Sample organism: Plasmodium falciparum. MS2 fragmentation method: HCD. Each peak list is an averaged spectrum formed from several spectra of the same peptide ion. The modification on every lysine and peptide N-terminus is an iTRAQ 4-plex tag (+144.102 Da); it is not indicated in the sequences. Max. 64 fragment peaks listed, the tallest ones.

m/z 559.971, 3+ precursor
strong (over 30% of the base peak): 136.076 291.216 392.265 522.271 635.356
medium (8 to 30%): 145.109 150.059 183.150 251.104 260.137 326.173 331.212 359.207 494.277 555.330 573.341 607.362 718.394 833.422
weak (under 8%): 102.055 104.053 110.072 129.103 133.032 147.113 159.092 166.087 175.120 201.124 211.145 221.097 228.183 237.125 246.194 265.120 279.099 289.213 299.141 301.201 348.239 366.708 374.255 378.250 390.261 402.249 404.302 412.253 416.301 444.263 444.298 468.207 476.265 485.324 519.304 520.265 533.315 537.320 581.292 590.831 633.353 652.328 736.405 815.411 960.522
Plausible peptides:
1. DVYLPIDYYTK	0.99
Formula: C75[13C]6H120N14[15N]2O22
Matched intensity: 80%
Order taken from the database: P5-I6
Peak labels:
* 291.216 = y1+ +K
* 392.265 = y2+ +T
* 555.330 = y3+ +Y
* 718.394 = y4+ +Y
* 833.422 = y5+ +D
* 260.137 = b1+ +D
* 359.207 = b2+ +V
* 522.271 = b3+ +Y
* 635.356 = b4+ +L
* 960.522 = b7+ +PID
* 374.255 = y2-H2O+
* 537.320 = y3-H2O+
* 815.411 = y5-H2O+
* 331.212 = a2+
* 494.277 = a3+
* 607.362 = a4+
* 183.150 = int(LP-CO)
* 211.145 = int(LP)
* 237.125 = int(YT-CO)
* 251.104 = int(DY-CO)
* 265.120 = int(YT)
* 279.099 = int(DY)
* 326.173 = int(PID)
* 136.076 = Y immonium
* 145.109 = intact tag